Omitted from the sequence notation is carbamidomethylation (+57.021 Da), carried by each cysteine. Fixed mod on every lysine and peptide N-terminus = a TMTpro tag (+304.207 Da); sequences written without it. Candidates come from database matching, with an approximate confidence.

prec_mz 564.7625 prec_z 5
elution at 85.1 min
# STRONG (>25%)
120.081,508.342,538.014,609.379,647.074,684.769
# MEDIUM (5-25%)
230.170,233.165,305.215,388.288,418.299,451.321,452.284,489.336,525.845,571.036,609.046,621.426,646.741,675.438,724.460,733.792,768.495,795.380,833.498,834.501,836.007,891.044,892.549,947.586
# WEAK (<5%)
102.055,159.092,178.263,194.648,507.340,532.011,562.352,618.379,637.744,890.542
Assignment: LAEKEKVDLLFLGK, very high
PTMs: only the fixed ones | Formula: C107[13C]28H227N21[15N]8O33 | Calculated monoisotopic mass: 2818.7678 Da | Bonds covered: 12 of 13
Fragment ions: 451.321 y1, 508.342 y2, 621.426 y3, 768.495 y4, 418.299 b1, 489.336 b2, 618.379 b3, 525.845 b4^2, 538.014 b6^3, 571.036 b7^3, 609.379 b8^3, 647.074 b9^3, 684.769 b10^3, 733.792 b11^3, 562.352 int EK, 102.055 imm. E, 120.081 imm. F, 305.215 tag ion

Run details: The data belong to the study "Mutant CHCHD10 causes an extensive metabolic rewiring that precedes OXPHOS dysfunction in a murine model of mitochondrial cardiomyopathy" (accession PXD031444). The analysed material came from Mus musculus. Proteins were digested with trypsin. The instrument in this experiment was Orbitrap Fusion Lumos; ions were fragmented by HCD.